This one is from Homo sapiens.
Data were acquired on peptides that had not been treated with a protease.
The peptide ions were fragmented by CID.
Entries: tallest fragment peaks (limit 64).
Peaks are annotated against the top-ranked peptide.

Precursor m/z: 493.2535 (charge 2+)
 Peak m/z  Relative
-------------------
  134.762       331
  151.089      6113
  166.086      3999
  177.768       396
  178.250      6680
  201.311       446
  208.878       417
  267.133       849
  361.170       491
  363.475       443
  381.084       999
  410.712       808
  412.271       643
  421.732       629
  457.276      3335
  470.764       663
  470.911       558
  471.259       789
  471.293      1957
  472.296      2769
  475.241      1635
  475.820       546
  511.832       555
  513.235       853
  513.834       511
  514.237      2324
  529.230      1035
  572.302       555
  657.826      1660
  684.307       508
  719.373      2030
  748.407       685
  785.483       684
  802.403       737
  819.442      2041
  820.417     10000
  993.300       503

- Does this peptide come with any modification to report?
  No modification to report.

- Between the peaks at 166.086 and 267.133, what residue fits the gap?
  A difference of 101.047 is observed; it matches threonine (T), residue mass 101.048.

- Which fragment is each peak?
  y1	166.086
y2	267.133
b8++	410.712
b5	457.276
y4	529.230
b6	572.302
b7	719.373
b8-H2O	802.403
b8	820.417

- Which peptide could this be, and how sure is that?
    KSLGADFTF 99%

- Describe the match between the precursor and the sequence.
  Using the theoretical m/z of 493.2531, one obtains an error of +0.8 ppm.

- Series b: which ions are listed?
  b5, b6, b7 and b8.